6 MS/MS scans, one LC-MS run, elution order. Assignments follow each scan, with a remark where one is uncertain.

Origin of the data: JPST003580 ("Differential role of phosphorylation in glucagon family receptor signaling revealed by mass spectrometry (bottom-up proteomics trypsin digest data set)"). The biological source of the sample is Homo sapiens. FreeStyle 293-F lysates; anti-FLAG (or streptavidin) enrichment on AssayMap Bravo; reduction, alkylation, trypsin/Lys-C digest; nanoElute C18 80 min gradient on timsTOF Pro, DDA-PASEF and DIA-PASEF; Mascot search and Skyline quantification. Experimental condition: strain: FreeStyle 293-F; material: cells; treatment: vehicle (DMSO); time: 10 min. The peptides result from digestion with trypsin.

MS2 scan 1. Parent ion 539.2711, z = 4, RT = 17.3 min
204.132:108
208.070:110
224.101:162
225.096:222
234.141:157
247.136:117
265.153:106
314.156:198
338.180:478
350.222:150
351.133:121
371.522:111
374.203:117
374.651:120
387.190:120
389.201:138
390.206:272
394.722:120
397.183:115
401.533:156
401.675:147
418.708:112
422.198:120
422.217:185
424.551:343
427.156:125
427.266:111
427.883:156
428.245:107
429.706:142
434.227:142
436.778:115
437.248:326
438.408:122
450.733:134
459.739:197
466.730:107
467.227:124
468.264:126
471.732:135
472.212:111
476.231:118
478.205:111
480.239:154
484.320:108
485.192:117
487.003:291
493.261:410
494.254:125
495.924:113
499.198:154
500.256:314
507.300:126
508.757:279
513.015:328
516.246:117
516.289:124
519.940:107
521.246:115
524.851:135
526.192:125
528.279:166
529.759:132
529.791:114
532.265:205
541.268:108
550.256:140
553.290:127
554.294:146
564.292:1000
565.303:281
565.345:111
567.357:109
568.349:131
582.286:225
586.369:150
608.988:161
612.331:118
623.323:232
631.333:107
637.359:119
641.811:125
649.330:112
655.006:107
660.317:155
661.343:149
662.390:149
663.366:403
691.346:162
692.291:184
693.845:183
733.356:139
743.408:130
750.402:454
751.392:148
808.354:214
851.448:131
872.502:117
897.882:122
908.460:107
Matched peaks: none made
First choice: none found

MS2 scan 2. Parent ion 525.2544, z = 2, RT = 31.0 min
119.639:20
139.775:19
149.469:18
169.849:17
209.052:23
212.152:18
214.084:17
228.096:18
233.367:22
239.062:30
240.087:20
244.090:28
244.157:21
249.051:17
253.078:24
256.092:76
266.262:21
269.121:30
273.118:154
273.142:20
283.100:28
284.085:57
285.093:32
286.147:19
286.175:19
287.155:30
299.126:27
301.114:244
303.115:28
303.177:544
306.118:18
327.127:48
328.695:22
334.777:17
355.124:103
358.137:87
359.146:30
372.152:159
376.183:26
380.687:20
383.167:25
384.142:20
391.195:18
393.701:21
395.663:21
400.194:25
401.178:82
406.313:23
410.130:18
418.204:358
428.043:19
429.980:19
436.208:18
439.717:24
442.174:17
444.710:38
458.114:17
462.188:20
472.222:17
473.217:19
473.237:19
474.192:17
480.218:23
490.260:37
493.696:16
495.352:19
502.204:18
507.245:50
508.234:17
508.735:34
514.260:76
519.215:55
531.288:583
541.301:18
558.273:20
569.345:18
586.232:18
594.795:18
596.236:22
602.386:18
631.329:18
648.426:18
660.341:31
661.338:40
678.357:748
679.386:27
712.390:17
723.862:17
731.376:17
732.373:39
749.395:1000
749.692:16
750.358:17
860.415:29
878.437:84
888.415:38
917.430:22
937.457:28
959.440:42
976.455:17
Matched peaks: internal DQ (244.090); a2 (273.118); b2-18 (283.100); b2-17 (284.085); b2 (301.114); y2 (303.177); b3-17 (355.124); b3 (372.152); internal FLD (376.183); y3-18 (400.194); y3-17 (401.178); y3 (418.204); y7(2+) (439.717); y4-17 (514.260); b4 (519.215); y4 (531.288); y5-18 (660.341); y5 (678.357); y6-18 (731.376); y6-17 (732.373); y6 (749.395); y7 (878.437)
First choice: (cam)-NEAFLDQR
Estimated confidence: high, 90%
Other possibilities: none
Modified residues: carbamidomethylation on the N-terminus | Bonds covered: 6 of 7 | Protein match: Gastric inhibitory polypeptide receptor (GIPR, P48546)

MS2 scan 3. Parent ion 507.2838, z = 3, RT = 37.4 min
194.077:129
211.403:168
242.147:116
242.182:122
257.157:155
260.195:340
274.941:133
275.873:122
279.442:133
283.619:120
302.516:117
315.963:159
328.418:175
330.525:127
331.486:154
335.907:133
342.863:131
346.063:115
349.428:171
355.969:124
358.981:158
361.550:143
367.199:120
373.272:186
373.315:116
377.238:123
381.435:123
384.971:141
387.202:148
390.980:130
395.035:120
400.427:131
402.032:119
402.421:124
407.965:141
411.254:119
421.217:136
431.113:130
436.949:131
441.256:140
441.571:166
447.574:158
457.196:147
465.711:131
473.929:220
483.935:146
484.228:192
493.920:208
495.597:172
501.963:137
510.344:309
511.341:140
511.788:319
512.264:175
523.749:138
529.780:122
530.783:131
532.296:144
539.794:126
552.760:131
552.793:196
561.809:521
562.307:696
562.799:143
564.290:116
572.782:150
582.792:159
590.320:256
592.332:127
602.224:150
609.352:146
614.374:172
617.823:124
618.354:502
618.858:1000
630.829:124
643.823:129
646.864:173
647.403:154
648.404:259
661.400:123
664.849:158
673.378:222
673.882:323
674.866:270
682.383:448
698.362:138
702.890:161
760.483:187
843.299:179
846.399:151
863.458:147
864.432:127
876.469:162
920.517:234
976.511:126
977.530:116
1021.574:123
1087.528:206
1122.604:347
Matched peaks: none made
First choice: none found

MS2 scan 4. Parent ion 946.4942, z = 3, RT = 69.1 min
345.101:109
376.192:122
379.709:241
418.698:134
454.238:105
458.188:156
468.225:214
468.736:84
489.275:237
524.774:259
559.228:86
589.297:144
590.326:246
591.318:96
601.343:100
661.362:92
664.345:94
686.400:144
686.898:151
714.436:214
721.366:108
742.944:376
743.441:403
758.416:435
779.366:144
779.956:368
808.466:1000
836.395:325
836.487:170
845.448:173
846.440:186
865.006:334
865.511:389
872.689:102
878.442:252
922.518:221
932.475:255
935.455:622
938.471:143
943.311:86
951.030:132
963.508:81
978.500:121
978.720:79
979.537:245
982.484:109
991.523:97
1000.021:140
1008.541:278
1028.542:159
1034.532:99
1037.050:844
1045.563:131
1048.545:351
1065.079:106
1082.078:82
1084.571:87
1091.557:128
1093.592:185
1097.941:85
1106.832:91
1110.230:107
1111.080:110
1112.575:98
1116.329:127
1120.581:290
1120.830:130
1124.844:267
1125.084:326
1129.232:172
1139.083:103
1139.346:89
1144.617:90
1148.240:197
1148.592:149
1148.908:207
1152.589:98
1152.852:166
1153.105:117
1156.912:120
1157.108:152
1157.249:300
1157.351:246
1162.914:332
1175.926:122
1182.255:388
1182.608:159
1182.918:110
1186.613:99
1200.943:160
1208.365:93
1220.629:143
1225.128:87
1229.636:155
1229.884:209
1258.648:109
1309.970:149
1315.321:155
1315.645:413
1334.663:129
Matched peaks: b5 (458.188); y22-18(2+) (1225.128)
First choice: DSPASAFRVAGITDSHM(ox)LSLPHLRSR
Estimated confidence: very low, 30%
Other possibilities: none

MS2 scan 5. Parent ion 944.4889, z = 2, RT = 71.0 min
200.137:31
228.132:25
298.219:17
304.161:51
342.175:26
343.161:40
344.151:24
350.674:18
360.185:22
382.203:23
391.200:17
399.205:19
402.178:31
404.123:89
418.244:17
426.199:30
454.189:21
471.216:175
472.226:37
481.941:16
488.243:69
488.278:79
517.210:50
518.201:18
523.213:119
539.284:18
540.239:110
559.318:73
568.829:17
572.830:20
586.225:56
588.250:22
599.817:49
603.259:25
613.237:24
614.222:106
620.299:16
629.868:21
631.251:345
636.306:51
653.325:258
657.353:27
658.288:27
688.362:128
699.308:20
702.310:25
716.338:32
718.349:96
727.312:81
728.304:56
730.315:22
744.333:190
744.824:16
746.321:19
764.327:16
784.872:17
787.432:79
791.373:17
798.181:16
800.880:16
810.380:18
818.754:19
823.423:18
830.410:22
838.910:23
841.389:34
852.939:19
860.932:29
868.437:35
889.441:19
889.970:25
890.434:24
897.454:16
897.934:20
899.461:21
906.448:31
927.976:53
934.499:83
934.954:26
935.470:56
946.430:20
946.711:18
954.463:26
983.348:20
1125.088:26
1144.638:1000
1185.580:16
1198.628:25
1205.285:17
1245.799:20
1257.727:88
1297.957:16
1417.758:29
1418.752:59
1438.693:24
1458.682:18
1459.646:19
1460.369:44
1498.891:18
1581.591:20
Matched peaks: a2 (200.137); b2 (228.132); y2 (304.161); b3 (343.161); internal QC(cam)I (402.178); internal DQC(cam) (404.123); b4-17 (454.189); b4 (471.216); y4 (488.278); internal IDQC(cam) (517.210); y5 (559.318); y10(2+) (572.830); a5 (603.259); b5-18 (613.237); b5-17 (614.222); b5 (631.251); y6 (688.362); a6 (716.338); b6-17 (727.312); b6 (744.333); y7 (787.432); b7 (841.389); y8 (934.499); precursor-18(2+) (935.470); b8 (954.463); y10 (1144.638); y11 (1257.727); y12 (1417.758)
First choice: (cam)-GIDQC(cam)IPLFVEAALER
Estimated confidence: moderate, 70%
Other possibilities: none

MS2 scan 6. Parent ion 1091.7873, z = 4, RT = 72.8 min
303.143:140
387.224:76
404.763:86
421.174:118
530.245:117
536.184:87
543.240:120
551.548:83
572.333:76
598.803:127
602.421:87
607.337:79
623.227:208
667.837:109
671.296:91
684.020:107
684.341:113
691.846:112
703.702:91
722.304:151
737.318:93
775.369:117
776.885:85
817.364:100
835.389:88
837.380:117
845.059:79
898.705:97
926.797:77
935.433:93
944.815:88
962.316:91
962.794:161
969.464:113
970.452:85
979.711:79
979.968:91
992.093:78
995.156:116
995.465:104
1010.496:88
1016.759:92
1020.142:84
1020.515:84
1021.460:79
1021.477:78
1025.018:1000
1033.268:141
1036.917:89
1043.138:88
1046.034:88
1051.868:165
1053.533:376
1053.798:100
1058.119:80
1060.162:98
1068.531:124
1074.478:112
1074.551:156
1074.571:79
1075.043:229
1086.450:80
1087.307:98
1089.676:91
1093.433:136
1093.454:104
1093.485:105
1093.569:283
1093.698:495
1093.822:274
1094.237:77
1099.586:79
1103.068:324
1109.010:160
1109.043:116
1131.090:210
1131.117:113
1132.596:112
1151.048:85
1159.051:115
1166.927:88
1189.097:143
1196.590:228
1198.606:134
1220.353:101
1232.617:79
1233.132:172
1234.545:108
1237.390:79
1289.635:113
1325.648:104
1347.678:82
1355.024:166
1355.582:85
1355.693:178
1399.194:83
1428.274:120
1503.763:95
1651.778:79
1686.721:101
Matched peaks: none made
First choice: unknown